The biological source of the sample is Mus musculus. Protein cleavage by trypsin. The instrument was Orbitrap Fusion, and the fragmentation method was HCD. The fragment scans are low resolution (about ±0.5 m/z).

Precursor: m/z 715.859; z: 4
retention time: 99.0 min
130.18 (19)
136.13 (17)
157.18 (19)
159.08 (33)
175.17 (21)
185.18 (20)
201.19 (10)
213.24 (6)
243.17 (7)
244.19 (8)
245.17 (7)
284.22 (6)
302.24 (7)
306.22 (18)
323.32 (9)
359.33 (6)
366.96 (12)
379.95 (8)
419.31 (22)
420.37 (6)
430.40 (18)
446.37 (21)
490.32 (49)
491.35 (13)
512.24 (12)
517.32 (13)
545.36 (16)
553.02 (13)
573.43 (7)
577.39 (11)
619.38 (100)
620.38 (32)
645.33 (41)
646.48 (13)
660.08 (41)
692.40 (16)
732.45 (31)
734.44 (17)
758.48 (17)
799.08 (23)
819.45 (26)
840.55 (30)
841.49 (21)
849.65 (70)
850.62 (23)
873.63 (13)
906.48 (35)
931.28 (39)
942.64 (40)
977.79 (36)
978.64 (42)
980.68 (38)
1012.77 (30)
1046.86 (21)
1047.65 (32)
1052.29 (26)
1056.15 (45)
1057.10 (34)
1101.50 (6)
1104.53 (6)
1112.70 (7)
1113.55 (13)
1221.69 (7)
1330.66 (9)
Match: RSGTDQITNMLIHETWASSIEALMR
Estimated probability: 0.99
Mods: none; Explained intensity: 64%
Fragment annotation:
175.17	y1
306.22	y2
419.31	y3
490.32	y4
619.38	y5
732.45	y6
366.96	y6(2+)
819.45	y7
906.48	y8
1052.29	y18(2+)
244.19	b2
517.32	b5
645.33	b6
323.32	b6(2+)
758.48	b7
379.95	b7(2+)
430.40	b8(2+)
1104.53	b10
553.02	b10(2+)
1330.66	b12
734.44	b13(2+)
799.08	b14(2+)
849.65	b15(2+)
942.64	b16(2+)
157.18	y1-H2O
284.22	b3-NH3
840.55	b15-H2O(2+)
1012.77	b18-H2O(2+)
1056.15	b19-H2O(2+)
1112.70	b20-H2O(2+)
977.79	b17(2+) or y9
159.08	W immonium
420.37	y3 iso1
491.35	y4 iso1
620.38	y5 iso1
646.48	b6 iso1